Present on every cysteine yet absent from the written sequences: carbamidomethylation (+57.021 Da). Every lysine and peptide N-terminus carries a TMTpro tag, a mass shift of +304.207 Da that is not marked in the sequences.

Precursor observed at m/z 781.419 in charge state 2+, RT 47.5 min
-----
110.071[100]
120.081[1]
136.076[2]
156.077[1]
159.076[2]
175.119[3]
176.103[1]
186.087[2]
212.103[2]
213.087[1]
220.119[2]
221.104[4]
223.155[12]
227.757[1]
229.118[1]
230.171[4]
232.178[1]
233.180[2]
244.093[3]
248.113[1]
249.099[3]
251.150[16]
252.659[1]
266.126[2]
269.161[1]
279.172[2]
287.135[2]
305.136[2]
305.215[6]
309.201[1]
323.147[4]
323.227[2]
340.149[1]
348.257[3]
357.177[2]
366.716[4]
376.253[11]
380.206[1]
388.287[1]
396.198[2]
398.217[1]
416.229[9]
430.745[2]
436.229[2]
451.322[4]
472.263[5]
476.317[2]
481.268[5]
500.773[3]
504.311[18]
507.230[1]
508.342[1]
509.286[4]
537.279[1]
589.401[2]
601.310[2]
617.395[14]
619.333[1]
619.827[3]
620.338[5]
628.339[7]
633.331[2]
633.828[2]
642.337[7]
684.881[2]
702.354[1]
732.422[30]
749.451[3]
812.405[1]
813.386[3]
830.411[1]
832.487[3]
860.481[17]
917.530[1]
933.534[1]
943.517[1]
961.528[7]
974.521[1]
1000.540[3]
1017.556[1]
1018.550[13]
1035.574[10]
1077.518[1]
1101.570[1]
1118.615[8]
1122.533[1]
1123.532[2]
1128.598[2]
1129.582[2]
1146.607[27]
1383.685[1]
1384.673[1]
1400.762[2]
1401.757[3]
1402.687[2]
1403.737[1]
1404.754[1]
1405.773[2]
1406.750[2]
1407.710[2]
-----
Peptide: AQLDQTGQHLF [very high]
Elemental formula: C63[13C]7H109N17[15N]2O21
Backbone bonds with an ion: 9 of 10
Protein: Transducin beta-like protein 3 (TBL3, Q12788)
Location: 30-40
Species: Homo sapiens
Precursor neutral mass: 1560.823 Da
Specificity: one end was not made by the enzyme
Labelled peaks:
ion	m/z
immonium H	110.07
b4	732.42
b8	1146.61
b2	504.31
b5	860.48
internal-HL	251.15
b3	617.40
b7	1018.55
internal-HL-CO	223.16
b1	376.25
y3	416.23
a8	1118.62
b6	961.53
b9++	642.34
cleaved tag	305.22
internal-GQH	323.15
a1	348.26
internal-DQ	244.09
y7-NH3	813.39
a5	832.49
b7-H2O	1000.54
b8-NH3	1129.58
internal-QTG	287.14
a3	589.40
b8-H2O	1128.60
b9-NH3++	633.83
internal-GQ	186.09
a2	476.32
internal-TG	159.08
b9-H2O++	633.33
internal-QH	266.13
internal-QLD	357.18
y5	601.31
y2	279.17
internal-GQHL	436.23
immonium F	120.08
b6-H2O	943.52
internal-LD	229.12
y6	702.35
y7-H2O	812.41
y7	830.41
a6	933.53
y3-H2O	398.22

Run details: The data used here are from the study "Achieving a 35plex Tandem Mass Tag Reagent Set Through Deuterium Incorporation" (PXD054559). The sample derives from Homo sapiens. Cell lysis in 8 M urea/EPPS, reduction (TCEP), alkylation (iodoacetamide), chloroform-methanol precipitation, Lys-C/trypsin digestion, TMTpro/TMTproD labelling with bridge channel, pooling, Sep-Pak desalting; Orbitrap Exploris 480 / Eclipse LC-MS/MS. Recorded for this sample: material: cells. enzyme=trypsin. Precursors were fragmented using HCD.